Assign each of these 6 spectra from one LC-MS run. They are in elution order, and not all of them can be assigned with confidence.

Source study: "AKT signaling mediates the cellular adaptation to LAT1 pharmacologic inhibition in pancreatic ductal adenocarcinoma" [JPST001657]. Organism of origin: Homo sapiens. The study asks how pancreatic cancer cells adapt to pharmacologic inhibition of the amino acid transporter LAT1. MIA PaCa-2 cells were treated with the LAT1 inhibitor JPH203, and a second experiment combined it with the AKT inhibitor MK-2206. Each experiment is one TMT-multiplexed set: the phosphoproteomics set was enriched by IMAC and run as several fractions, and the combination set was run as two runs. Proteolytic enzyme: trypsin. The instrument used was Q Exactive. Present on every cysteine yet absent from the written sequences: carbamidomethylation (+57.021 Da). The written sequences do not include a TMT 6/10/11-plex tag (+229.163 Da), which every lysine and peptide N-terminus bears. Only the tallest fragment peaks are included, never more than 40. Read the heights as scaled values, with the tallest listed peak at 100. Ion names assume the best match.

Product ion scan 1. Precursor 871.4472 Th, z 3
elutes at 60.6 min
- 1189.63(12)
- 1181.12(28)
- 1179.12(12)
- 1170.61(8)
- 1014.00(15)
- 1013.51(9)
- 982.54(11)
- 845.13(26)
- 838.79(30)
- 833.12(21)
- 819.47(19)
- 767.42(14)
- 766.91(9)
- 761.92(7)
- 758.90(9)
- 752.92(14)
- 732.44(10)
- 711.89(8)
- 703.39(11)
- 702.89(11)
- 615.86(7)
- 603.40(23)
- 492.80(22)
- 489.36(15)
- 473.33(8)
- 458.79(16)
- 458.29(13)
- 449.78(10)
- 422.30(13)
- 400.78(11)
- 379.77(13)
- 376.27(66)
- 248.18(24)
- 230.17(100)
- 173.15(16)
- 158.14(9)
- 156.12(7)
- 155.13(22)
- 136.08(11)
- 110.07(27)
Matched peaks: 376.27 -> y1 +K, 489.36 -> y2 +I, 603.40 -> y3 +N, 732.44 -> y4 +E, 819.47 -> y5 +S, 982.54 -> y6 +Y, 400.78 -> b3++ +GKR, 458.29 -> b4++ +D, 449.78 -> b4-NH3++, 492.80 -> b5-H3PO4++, 702.89 -> b9-H3PO4++, 766.91 -> b10-H3PO4++, 1013.51 -> b14-H3PO4++, 838.79 -> precursor-H3PO4+++, 136.08 -> immonium Y, 230.17 -> cleaved tag, 703.39 -> b9-H3PO4++ iso1, 767.42 -> b10-H3PO4++ iso1
Interpretation: GKRDS[Phospho]GSFEQYSENIK 0.90; else GKRDSGS[Phospho]FEQYSENIK 0.05
Same sequence; the site is what is uncertain.
PTMs: phosphorylation on S5
Order taken from the database: G1-R3, S5-Q10

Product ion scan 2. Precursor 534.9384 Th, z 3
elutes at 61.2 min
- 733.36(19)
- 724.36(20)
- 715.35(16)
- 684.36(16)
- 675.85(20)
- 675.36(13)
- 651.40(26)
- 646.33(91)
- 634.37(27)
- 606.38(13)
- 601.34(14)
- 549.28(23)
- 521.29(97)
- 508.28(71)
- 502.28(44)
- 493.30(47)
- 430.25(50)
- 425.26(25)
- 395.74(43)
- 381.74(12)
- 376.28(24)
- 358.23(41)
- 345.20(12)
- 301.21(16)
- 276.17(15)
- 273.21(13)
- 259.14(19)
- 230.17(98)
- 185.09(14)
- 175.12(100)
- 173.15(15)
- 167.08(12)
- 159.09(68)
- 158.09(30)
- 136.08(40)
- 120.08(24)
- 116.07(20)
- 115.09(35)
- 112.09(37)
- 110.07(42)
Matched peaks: 175.12 -> y1 +R, 276.17 -> y2 +T, 549.28 -> y4 +SW, 646.33 -> y5 +P, 301.21 -> b1 +A, 358.23 -> b2 +G, 521.29 -> b3 +Y, 634.37 -> b4 +L, 395.74 -> b5++ +R, 158.09 -> y1-NH3, 259.14 -> y2-NH3, 715.35 -> y6-H3PO4, 430.25 -> b6-H3PO4++, 273.21 -> a1, 493.30 -> a3, 606.38 -> a4, 502.28 -> precursor-H3PO4+++, 167.08 -> internal PS-H2O, 185.09 -> internal PS, 112.09 -> immonium R-NH3, 136.08 -> immonium Y, 159.09 -> immonium W, 230.17 -> cleaved tag
Interpretation: AGYLRS[Phospho]PSWTR 0.99
PTMs: phosphorylation on S6
Order taken from the database: S8-W9

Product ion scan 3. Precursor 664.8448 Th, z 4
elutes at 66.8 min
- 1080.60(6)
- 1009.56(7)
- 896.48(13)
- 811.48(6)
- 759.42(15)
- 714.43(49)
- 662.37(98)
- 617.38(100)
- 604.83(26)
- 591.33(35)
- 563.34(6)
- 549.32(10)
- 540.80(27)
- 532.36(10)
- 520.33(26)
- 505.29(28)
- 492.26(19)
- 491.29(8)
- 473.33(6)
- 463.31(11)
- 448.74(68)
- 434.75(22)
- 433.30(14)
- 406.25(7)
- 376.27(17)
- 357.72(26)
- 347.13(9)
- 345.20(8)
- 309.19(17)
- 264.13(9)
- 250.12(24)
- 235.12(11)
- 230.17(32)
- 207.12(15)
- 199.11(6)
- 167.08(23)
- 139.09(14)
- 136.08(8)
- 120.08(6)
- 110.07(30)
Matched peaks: 376.27 -> y1 +K, 463.31 -> y2 +S, 520.33 -> y3 +G, 617.38 -> y4 +P, 309.19 -> y4++, 714.43 -> y5 +P, 357.72 -> y5++, 811.48 -> y6 +P, 406.25 -> y6++, 345.20 -> b1 +D, 492.26 -> b2 +F, 591.33 -> b3 +V, 662.37 -> b4 +A, 759.42 -> b5 +P, 896.48 -> b6 +H, 448.74 -> b6++, 1009.56 -> b7 +L, 505.29 -> b7++, 1080.60 -> b8 +A, 540.80 -> b8++, 604.83 -> b9++ +Q, 563.34 -> a3, 199.11 -> internal PT, 207.12 -> internal PH-CO, 235.12 -> internal PH, 110.07 -> immonium H, 120.08 -> immonium F, 230.17 -> cleaved tag
Interpretation: DFVAPHLAQPTGSQS[Phospho]PPPGSK 0.70; else DFVAPHLAQPTGS[Phospho]QSPPPGSK 0.15; else DFVAPHLAQPT[Phospho]GSQSPPPGSK 0.10
Same sequence; the site is what is uncertain.

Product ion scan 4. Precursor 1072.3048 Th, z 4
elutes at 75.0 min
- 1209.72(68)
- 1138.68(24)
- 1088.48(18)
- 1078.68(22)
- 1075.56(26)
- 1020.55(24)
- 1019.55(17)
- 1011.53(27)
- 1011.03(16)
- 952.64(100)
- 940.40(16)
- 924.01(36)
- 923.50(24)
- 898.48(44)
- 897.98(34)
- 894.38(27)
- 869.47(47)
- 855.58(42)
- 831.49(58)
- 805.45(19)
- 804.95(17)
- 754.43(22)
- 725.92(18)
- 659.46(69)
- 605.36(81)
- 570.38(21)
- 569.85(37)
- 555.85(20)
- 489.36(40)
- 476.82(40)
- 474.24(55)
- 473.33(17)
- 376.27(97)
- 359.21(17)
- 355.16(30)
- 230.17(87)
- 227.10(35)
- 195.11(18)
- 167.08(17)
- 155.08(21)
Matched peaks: 376.27 -> y1 +K, 489.36 -> y2 +I, 659.46 -> y4 +GL, 855.58 -> y6 +PV, 952.64 -> y7 +P, 476.82 -> y7++, 359.21 -> b1 +E, 474.24 -> b2 +D, 831.49 -> b3 +K, 1138.68 -> b6 +PPL, 569.85 -> b6++, 1209.72 -> b7 +A, 605.36 -> b7++, 725.92 -> b10++ +PSG, 754.43 -> b11++ +G, 804.95 -> b12++ +T, 869.47 -> b13++ +E, 897.98 -> b14++ +G, 1011.03 -> b16++ +PE, 1078.68 -> y9-H3PO4, 923.50 -> y16-H3PO4++, 1020.55 -> y18-H3PO4++, 155.08 -> internal GP, 195.11 -> internal PP, 227.10 -> internal PE, 355.16 -> internal PEQ, 230.17 -> cleaved tag, 805.45 -> b12++ iso1, 898.48 -> b14++ iso1, 924.01 -> y16-H3PO4++ iso1, 1011.53 -> b16++ iso1
Interpretation: EDKPPLAPSGGTEGPEQPPPPCPSQTGS[Phospho]PPVGLIK 0.90
PTMs: phosphorylation on S28
Order taken from the database: P4-L6, P8-G10, P15-E16, Q17-S28, P30-V31, G32-L33

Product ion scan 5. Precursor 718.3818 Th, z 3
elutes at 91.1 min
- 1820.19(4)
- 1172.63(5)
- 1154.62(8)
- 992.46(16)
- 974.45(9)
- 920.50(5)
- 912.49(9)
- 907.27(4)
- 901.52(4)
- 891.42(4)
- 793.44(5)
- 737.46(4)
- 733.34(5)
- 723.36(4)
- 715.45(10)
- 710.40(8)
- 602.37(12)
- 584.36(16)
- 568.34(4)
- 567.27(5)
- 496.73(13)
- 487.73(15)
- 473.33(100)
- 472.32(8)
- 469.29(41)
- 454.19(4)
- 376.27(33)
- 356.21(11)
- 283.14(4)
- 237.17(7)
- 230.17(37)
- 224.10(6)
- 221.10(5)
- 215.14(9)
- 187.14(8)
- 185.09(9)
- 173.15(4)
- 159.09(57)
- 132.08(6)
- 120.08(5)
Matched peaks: 376.27 -> y1 +K, 473.33 -> y2 +P, 237.17 -> y2++, 602.37 -> y3 +E, 715.45 -> y4 +L, 901.52 -> y5 +W, 454.19 -> b2 +GS[Phospho], 567.27 -> b3 +L, 584.36 -> y3-H2O, 356.21 -> b2-H3PO4, 469.29 -> b3-H3PO4, 733.34 -> b5-H2O, 710.40 -> b6-H3PO4, 891.42 -> b7-H2O, 912.49 -> b8-H3PO4, 992.46 -> b8-H2O, 1154.62 -> b10-H3PO4, 185.09 -> internal PS, 187.14 -> internal TI-CO, 215.14 -> internal TI, 159.09 -> immonium W, 230.17 -> cleaved tag
Interpretation: GS[Phospho]LPSGTTIEWLEPK 0.99
PTMs: phosphorylation on S2
Order taken from the database: G1-S2, P4-E10

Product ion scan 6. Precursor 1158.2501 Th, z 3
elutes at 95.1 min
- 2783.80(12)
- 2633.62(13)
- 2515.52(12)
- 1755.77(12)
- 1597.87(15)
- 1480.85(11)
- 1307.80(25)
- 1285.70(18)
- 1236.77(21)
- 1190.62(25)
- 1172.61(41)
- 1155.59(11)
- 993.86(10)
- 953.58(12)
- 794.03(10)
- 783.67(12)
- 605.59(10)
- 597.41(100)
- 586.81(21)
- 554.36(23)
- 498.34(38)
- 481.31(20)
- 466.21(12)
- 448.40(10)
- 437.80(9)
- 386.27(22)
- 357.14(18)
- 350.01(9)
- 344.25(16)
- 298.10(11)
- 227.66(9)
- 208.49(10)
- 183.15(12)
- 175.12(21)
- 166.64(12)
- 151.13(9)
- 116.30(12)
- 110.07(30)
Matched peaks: 175.12 -> y1 +R, 498.34 -> y4 +PLL, 597.41 -> y5 +V, 953.58 -> y8 +QLD, 1236.77 -> y11 +GLL, 1307.80 -> y12 +A, 386.27 -> b1 +R, 481.31 -> y4-NH3, 554.36 -> b3-H3PO4, 1172.61 -> b9-H3PO4, 586.81 -> b9-H3PO4++, 1285.70 -> b10-H3PO4, 357.14 -> internal PSGD, 110.07 -> immonium H
Interpretation: RVS[Phospho]SSSELDLPSGDHCEAGLLQLDVPLLR 0.40; else RVSSSS[Phospho]ELDLPSGDHCEAGLLQLDVPLLR 0.15; else RVSSS[Phospho]SELDLPSGDHCEAGLLQLDVPLLR 0.15; else RVSS[Phospho]SSELDLPSGDHCEAGLLQLDVPLLR 0.15
Same sequence; the site is what is uncertain.